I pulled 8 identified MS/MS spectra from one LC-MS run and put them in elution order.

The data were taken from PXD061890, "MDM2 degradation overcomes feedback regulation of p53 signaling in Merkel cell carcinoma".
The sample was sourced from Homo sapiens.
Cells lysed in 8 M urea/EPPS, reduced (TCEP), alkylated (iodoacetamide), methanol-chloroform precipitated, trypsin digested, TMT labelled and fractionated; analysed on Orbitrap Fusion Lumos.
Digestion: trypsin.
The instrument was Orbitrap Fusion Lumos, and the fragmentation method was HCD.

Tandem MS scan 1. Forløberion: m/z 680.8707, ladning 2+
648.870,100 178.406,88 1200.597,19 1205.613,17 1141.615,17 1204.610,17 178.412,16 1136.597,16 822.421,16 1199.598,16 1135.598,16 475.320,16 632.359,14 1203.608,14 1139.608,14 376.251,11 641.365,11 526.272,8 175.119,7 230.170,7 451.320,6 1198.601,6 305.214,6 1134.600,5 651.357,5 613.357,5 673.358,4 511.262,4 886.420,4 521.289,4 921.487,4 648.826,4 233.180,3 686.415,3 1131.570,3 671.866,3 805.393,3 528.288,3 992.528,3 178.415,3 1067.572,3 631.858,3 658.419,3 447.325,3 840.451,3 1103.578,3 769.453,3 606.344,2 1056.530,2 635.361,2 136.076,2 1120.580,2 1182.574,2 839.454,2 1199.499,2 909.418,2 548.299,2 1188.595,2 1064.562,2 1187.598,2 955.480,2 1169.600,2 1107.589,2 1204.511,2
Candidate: [+304.2071]-AVPNM[+15.9949]PQQR [0.90]
Modifications: a TMTpro tag on the N-terminus and oxidation on M5; Calculated monoisotopic mass: 1359.7254 Da; Matched intensity: 32%; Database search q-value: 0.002; Organism: Homo sapiens
Ion assignments: y1 at 175.12; y4 at 528.29; y7 at 886.42; b1 at 376.25; b2 at 475.32; b4 at 686.42; y4-NH3 at 511.26; y7-CH4SO at 822.42; y8-CH4SO at 921.49; b5-CH4SO at 769.45; b8-NH3 at 1169.60; a2 at 447.33; a4 at 658.42; precursor-CH4SO++ at 648.87; precursor-H2O++ at 671.87; tag ion at 305.21

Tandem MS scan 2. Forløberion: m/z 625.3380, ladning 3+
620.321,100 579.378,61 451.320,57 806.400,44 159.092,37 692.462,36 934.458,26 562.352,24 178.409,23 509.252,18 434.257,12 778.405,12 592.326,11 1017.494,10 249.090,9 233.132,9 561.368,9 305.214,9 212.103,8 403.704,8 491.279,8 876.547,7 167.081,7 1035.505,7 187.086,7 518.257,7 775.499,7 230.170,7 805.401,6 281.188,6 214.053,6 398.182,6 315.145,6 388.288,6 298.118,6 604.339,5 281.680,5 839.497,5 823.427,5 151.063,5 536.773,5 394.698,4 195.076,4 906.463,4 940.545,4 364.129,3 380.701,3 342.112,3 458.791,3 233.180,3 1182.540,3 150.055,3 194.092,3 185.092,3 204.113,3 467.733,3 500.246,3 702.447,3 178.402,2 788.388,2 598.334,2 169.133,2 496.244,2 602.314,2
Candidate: [+304.2071]-EGEWQTM[+15.9949]IQK[+304.2071] [0.99]
Modifications: a TMTpro tag on the N-terminus, oxidation on M7 and a TMTpro tag on K10; Calculated monoisotopic mass: 1872.9901 Da; Matched intensity: 72%; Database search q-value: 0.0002; Organism: Homo sapiens
Ion assignments: y1 at 451.32; y2 at 579.38; y3 at 692.46; y4 at 839.50; y5 at 940.55; b1 at 434.26; b2 at 491.28; b3 at 620.32; b4 at 806.40; b5 at 934.46; b6 at 1035.51; b7 at 1182.54; y2-H2O at 561.37; y2-NH3 at 562.35; y2-NH3++ at 281.68; y4-CH4SO at 775.50; y5-CH4SO at 876.55; b3-H2O at 602.31; b4-H2O at 788.39; b6-H2O at 1017.49; a3 at 592.33; a4 at 778.41; a5 at 906.46; int. TM[+15.9949] at 249.09; int. WQ at 315.15; imm(W) at 159.09; tag ion at 305.21

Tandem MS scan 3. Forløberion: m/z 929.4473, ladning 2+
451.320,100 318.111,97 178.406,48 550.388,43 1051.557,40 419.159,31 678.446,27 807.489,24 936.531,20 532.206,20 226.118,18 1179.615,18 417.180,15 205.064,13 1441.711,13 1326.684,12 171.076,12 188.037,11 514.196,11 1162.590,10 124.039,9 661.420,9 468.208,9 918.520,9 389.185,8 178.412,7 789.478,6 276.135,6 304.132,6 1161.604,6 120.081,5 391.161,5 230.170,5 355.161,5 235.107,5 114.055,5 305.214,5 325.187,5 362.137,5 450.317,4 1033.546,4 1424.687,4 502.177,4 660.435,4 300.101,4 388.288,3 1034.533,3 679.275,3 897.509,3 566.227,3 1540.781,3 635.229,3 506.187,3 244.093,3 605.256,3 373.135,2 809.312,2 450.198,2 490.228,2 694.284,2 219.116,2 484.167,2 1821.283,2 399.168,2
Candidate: [+42.0106]-AGM[+15.9949]VDFQDEEQVK[+304.2071] [0.99]
Modifications: acetylation on the N-terminus, oxidation on M3 and a TMTpro tag on K13; Calculated monoisotopic mass: 1856.8787 Da; Matched intensity: 81%; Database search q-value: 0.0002; Organism: Homo sapiens
Ion assignments: y1 at 451.32; y2 at 550.39; y3 at 678.45; y4 at 807.49; y5 at 936.53; y6 at 1051.56; y7 at 1179.62; y8 at 1326.68; y9 at 1441.71; y10 at 1540.78; b1 at 114.06; b2 at 171.08; b3 at 318.11; b4 at 417.18; b5 at 532.21; b6 at 679.28; y3-H2O at 660.44; y3-NH3 at 661.42; y4-H2O at 789.48; y5-H2O at 918.52; y6-H2O at 1033.55; y6-NH3 at 1034.53; y7-H2O at 1161.60; y7-NH3 at 1162.59; y9-NH3 at 1424.69; b3-H2O at 300.10; b4-H2O at 399.17; b5-CH4SO at 468.21; b5-H2O at 514.20; a4 at 389.19; int. GM[+15.9949] at 205.06; int. QD at 244.09; int. FQ at 276.14; int. GM[+15.9949]V at 304.13; int. M[+15.9949]VD at 362.14; int. QDE at 373.14; int. DFQ at 391.16; int. GM[+15.9949]VD at 419.16; int. VDFQ at 490.23; int. QDEE at 502.18; int. DFQD at 506.19; imm(F) at 120.08; tag ion at 305.21

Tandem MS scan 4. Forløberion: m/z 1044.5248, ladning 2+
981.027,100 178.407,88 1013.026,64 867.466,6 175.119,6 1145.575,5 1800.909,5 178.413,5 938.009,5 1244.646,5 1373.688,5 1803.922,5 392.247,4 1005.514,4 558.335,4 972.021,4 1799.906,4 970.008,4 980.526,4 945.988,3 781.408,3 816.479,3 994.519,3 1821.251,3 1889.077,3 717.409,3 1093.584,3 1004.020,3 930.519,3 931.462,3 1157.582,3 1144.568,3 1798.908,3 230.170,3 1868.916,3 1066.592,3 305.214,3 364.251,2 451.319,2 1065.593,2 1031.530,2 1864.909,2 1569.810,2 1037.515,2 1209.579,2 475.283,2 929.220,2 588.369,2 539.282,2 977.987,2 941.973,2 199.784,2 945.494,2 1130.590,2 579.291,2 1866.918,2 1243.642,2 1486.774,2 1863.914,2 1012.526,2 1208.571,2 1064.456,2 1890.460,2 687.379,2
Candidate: [+304.2071]-SM[+15.9949]LEVNYPM[+15.9949]ENGIVR [0.90]
Modifications: a TMTpro tag on the N-terminus, oxidation on M2 and oxidation on M9; Calculated monoisotopic mass: 2087.0352 Da; Matched intensity: 16%; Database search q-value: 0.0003; Organism: Homo sapiens
Ion assignments: y1 at 175.12; y5 at 558.34; y6 at 687.38; y8 at 931.46; y10 at 1208.57; b1 at 392.25; b2 at 539.28; b4 at 781.41; b6 at 994.52; b7 at 1157.58; y8-CH4SO at 867.47; y10-CH4SO at 1144.57; y11-CH4SO at 1243.64; b2-CH4SO at 475.28; b3-CH4SO at 588.37; b4-CH4SO at 717.41; b5-CH4SO at 816.48; b6-CH4SO at 930.52; b7-CH4SO at 1093.58; a1 at 364.25; precursor-CH4SO++ at 1012.53; tag ion at 305.21; y10 M+1 at 1209.58

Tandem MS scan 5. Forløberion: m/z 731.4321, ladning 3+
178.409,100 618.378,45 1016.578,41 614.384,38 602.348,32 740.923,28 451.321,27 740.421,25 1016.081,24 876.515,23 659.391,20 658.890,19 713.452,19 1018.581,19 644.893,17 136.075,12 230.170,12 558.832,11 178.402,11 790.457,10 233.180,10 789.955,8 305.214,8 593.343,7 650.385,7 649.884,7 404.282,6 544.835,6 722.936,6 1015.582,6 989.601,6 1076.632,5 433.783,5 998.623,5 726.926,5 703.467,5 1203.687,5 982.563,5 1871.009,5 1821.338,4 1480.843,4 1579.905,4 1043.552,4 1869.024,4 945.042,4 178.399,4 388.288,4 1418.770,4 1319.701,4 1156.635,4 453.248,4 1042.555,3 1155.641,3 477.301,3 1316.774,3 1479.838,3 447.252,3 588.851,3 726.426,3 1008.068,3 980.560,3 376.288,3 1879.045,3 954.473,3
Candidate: [+304.2071]-K[+304.2071]ESYSIYVYK[+304.2071] [0.99]
Modifications: a TMTpro tag on the N-terminus, a TMTpro tag on K1 and a TMTpro tag on K10; Calculated monoisotopic mass: 2191.2710 Da; Matched intensity: 46%; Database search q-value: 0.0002
Ion assignments: y1 at 451.32; y2 at 614.38; y3 at 713.45; y4 at 876.52; y5 at 989.60; y6 at 1076.63; b2++ at 433.78; b3++ at 477.30; b4++ at 558.83; b5 at 1203.69; b5++ at 602.35; b6 at 1316.77; b6++ at 658.89; b7 at 1479.84; b7++ at 740.42; b8++ at 789.96; b5-H2O++ at 593.34; b6-H2O++ at 649.88; imm(Y) at 136.08; tag ion at 305.21; b6-H2O++ M+1 at 650.39; b6++ M+1 at 659.39; b7++ M+1 at 740.92; b8++ M+1 at 790.46; b7 M+1 at 1480.84

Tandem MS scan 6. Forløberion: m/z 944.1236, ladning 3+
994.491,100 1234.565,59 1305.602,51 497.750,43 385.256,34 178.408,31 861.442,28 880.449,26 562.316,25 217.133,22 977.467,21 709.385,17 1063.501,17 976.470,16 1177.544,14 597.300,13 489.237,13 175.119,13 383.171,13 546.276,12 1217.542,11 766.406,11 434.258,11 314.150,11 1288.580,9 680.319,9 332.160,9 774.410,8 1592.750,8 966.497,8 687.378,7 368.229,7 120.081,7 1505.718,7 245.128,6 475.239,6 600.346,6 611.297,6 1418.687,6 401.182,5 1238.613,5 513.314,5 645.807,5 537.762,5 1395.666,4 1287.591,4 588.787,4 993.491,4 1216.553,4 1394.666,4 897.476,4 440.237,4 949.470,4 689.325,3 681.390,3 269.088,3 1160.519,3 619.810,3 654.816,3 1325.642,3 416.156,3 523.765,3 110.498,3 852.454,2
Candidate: [+304.2071]-EQFGNNPFSSLAGNSDSSSSQPLR [0.99]
Modifications: a TMTpro tag on the N-terminus; Calculated monoisotopic mass: 2829.3490 Da; Matched intensity: 75%; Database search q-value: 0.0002; Organism: Homo sapiens
Ion assignments: y1 at 175.12; y3 at 385.26; y4 at 513.31; y5 at 600.35; y6 at 687.38; y7 at 774.41; y8 at 861.44; y9 at 976.47; y10 at 1063.50; y11 at 1177.54; y12 at 1234.57; y13 at 1305.60; y14 at 1418.69; y15 at 1505.72; y16 at 1592.75; b1 at 434.26; b2 at 562.32; b3 at 709.39; b4 at 766.41; b5 at 880.45; b6 at 994.49; b8 at 1238.61; b9 at 1325.64; y3-NH3 at 368.23; y11-NH3 at 1160.52; y12-H2O at 1216.55; y12-NH3 at 1217.54; y13-H2O at 1287.59; y13-NH3 at 1288.58; b6-NH3 at 977.47; b10-H2O at 1394.67; a3 at 681.39; a5 at 852.45; a6 at 966.50; int. PF-CO at 217.13; int. PF at 245.13; int. PFS-H2O at 314.15; int. PFS at 332.16; imm(F) at 120.08; b10-H2O M+1 at 1395.67

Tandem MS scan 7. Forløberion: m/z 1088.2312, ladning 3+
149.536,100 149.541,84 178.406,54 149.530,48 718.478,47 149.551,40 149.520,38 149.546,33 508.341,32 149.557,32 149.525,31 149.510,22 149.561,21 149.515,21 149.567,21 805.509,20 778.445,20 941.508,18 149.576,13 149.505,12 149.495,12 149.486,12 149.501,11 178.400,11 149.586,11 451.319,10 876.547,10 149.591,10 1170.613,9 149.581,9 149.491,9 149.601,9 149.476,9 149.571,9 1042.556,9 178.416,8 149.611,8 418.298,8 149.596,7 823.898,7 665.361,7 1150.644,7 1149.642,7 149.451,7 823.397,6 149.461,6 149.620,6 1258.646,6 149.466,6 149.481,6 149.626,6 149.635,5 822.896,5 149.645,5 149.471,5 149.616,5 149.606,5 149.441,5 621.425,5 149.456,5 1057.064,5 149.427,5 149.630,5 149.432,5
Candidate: [+304.2071]-IC[+57.0215]SIYTQSGENSLVQEGSEASPIGK[+304.2071] [0.99]
Modifications: a TMTpro tag on the N-terminus, carbamidomethylation on C2 and a TMTpro tag on K25; Calculated monoisotopic mass: 3261.6684 Da; Matched intensity: 20%; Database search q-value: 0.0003; Organism: Homo sapiens
Ion assignments: y1 at 451.32; y2 at 508.34; y3 at 621.43; y4 at 718.48; y5 at 805.51; y6 at 876.55; y9 at 1149.64; b1 at 418.30; b3 at 665.36; b4 at 778.45; b5 at 941.51; b6 at 1042.56; b7 at 1170.61; y9 M+1 at 1150.64

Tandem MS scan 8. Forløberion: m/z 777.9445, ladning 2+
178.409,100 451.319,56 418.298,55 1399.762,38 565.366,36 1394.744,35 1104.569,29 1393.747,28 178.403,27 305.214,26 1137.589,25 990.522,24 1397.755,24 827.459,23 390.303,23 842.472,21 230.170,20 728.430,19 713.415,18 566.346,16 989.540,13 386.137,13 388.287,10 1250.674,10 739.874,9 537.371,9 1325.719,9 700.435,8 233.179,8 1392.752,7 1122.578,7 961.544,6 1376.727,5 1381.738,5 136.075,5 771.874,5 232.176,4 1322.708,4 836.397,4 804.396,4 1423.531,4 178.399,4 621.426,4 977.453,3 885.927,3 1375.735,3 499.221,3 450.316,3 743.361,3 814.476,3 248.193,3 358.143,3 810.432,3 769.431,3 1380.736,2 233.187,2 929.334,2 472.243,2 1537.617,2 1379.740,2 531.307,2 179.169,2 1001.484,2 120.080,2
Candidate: [+304.2071]-LFYNFDK[+304.2071] [0.99]
Modifications: a TMTpro tag on the N-terminus and a TMTpro tag on K7; Calculated monoisotopic mass: 1553.8739 Da; Matched intensity: 50%; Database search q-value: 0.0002; Organism: Homo sapiens
Ion assignments: y1 at 451.32; y2 at 566.35; y3 at 713.42; y4 at 827.46; y5 at 990.52; y6 at 1137.59; b1 at 418.30; b2 at 565.37; b3 at 728.43; b4 at 842.47; b5 at 989.54; b6 at 1104.57; y4-NH3 at 810.43; a1 at 390.30; a2 at 537.37; a3 at 700.44; a4 at 814.48; a5 at 961.54; precursor-NH3++ at 769.43; imm(F) at 120.08; imm(Y) at 136.08; tag ion at 305.21